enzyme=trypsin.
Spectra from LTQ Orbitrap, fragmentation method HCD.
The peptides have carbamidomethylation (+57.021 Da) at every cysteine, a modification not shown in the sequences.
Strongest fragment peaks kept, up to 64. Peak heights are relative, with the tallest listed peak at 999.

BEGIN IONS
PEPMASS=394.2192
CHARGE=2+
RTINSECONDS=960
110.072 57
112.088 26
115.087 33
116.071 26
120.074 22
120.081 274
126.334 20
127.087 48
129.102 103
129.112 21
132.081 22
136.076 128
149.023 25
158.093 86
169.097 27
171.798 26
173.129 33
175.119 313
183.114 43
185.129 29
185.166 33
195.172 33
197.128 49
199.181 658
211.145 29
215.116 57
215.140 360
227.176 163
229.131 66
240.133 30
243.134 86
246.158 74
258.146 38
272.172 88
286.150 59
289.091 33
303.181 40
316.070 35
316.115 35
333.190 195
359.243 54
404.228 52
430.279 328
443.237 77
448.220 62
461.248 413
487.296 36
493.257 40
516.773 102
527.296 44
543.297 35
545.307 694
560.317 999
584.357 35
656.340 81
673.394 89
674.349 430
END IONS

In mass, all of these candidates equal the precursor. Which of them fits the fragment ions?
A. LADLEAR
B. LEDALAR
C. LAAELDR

It is B, LEDALAR. Looking at matched b and y ions, we get 4 for A, 7 for B and 3 for C.

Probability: 0.99
Peak annotations: 112.088 (R-NH3 immonium); 129.112 (R immonium); 158.093 (y(1)-NH3); 175.119 (y(1)); 215.140 (a(2)); 229.131 (y(2)-NH3); 243.134 (b(2)); 246.158 (y(2)); 316.115 (internal EDA); 359.243 (y(3)); 430.279 (y(4)); 527.296 (y(5)-H2O); 545.307 (y(5)); 656.340 (y(6)-H2O); 674.349 (y(6))